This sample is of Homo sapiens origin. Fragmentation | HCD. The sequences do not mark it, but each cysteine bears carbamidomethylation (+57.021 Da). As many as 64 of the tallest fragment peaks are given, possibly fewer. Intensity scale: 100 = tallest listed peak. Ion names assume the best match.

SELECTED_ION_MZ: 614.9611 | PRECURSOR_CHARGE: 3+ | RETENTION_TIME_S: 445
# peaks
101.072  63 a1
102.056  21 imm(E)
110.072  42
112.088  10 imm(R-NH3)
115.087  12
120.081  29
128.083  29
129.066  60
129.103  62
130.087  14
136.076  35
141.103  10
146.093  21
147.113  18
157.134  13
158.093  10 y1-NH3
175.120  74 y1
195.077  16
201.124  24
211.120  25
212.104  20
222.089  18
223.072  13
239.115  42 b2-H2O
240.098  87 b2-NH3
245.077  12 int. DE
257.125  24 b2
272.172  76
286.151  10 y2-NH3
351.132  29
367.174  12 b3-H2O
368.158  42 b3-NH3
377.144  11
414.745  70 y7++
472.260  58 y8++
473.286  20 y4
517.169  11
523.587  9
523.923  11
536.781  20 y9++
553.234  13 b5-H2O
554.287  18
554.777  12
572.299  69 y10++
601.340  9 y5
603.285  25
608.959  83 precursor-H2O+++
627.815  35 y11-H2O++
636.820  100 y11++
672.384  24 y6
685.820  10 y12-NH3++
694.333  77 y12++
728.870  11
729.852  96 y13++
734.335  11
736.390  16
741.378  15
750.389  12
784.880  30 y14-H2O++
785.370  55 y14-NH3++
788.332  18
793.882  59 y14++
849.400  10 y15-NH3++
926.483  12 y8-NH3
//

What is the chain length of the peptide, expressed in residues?
The peptide has 16 residues.

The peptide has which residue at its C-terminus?
Residue: arginine (R).

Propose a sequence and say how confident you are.
QQQADEAEDRAQGLQR (prob. 99%)